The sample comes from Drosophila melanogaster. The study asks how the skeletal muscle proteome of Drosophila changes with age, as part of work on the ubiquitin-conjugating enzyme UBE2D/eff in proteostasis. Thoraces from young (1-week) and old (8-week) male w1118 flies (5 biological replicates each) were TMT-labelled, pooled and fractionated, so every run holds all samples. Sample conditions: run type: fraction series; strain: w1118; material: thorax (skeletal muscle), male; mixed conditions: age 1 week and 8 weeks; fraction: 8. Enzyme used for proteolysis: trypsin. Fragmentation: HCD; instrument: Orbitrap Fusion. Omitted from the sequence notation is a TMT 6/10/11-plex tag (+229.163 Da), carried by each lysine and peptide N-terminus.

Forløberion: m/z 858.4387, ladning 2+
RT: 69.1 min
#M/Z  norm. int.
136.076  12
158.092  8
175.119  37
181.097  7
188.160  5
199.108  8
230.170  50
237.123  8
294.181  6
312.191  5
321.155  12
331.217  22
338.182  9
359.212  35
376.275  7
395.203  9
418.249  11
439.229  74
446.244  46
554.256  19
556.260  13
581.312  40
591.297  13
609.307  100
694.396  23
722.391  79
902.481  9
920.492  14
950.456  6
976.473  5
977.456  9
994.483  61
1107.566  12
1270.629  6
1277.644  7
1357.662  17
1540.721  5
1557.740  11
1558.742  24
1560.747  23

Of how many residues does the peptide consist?
Its length is 12 residues.

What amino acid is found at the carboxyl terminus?
R (arginine).

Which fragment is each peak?
m/z 136.076: Imm-Y
m/z 158.092: y1-NH3
m/z 175.119: y1
m/z 181.097: int. PT-H2O
m/z 199.108: int. PT
m/z 230.170: tag ion
m/z 294.181: int. IPT-H2O
m/z 312.191: int. IPT
m/z 321.155: y2-NH3
m/z 331.217: a1
m/z 338.182: y2
m/z 359.212: b1
m/z 418.249: a2
m/z 439.229: y3
m/z 446.244: b2
m/z 554.256: y4
m/z 556.260: int. PTIED
m/z 581.312: a3
m/z 591.297: b3-H2O
m/z 609.307: b3
m/z 694.396: a4
m/z 722.391: b4
m/z 902.481: b6-H2O
m/z 920.492: b6
m/z 976.473: y8-H2O
m/z 977.456: y8-NH3
m/z 994.483: y8
m/z 1107.566: y9
m/z 1270.629: y10
m/z 1277.644: b9
m/z 1357.662: y11

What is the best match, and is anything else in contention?
ESYIPTIEDTYR (firm, 99%)